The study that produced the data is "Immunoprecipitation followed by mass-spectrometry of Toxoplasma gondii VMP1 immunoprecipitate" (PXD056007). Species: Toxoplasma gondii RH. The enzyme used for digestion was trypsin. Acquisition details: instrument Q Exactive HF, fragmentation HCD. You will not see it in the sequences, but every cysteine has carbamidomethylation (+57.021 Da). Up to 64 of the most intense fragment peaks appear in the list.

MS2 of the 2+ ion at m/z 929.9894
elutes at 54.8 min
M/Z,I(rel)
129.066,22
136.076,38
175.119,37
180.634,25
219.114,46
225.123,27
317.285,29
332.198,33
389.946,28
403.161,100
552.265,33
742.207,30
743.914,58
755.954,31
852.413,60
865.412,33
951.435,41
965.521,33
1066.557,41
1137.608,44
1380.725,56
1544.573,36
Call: AFLFGSVATLGDVFSATR
Match probability: 90%
Mods: none | Calculated mass: 1857.9625 Da | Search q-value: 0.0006 | From protein: Outer membrane, OMP85 family protein (BN1205_043700, B6KIE3) | Species: Toxoplasma gondii | Order not shown by the fragments: A1-F2, G5-V7, G11-T17
Peaks accounted for: y1 175.119, y8 852.413, y9 965.521, y10 1066.557, y11 1137.608, y14 1380.725, b2 219.114, b3 332.198